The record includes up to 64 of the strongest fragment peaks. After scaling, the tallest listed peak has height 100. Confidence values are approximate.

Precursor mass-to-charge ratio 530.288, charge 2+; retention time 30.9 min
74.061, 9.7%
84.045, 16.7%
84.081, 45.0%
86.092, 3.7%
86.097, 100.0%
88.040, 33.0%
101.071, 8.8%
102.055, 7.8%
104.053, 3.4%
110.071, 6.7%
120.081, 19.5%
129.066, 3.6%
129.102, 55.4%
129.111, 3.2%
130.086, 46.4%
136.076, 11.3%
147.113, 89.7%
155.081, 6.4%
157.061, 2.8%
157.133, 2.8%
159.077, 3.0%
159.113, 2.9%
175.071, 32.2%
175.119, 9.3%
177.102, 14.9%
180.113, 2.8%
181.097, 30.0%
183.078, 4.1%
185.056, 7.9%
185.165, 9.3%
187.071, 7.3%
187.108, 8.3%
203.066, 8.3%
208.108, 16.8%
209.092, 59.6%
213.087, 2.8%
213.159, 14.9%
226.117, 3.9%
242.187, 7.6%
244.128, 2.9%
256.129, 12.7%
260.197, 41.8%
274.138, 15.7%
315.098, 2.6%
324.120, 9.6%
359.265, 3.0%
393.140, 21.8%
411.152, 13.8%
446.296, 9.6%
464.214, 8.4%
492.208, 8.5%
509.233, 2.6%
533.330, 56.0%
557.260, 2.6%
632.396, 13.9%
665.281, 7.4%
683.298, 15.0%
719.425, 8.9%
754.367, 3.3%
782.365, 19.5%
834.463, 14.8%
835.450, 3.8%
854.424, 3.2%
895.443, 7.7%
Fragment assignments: 147.113 -> y1 +K | 260.197 -> y2 +L | 359.265 -> y3 +V | 446.296 -> y4 +S | 533.330 -> y5 +S | 632.396 -> y6 +V | 719.425 -> y7 +S | 834.463 -> y8 +D | 226.117 -> b2 +QP | 129.102 -> y1-H2O | 130.086 -> y1-NH3 | 242.187 -> y2-H2O | 208.108 -> b2-H2O | 209.092 -> b2-NH3 | 324.120 -> b3-NH3 | 411.152 -> b4-NH3 | 509.233 -> b5-H2O | 683.298 -> b7-H2O | 782.365 -> b8-H2O | 895.443 -> b9-H2O | 101.071 -> a1 | 157.061 -> internal SS-H2O | 159.113 -> internal SV-CO | 175.071 -> internal SS | 185.056 -> internal DS-H2O | 185.165 -> internal VL-CO | 187.108 -> internal SV | 203.066 -> internal DS | 213.087 -> internal PD | 213.159 -> internal VL | 256.129 -> internal SVS-H2O | 274.138 -> internal SVS | 84.045 -> Q-NH3 immonium | 84.081 -> K-NH3 immonium | 86.097 -> L/I immonium | 88.040 -> D immonium
What it could be:
  QPDSVSSVLK - confident
PTMs: none
Share of listed intensity explained: 79%
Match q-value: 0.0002
Neutral mass: 1058.561 Da

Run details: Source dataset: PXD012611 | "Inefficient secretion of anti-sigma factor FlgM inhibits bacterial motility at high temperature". Taxon: Escherichia coli. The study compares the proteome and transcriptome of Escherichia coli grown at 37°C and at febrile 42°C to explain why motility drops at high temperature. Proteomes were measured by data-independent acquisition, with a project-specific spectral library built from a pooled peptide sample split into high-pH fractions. Sample details: run type: fraction series; material: cells; pool: peptides of all growth temperatures (37°C and 42°C); extract: high pH reversed-phase peptide fraction. Protease for the digest: trypsin. Source instrument: Q Exactive.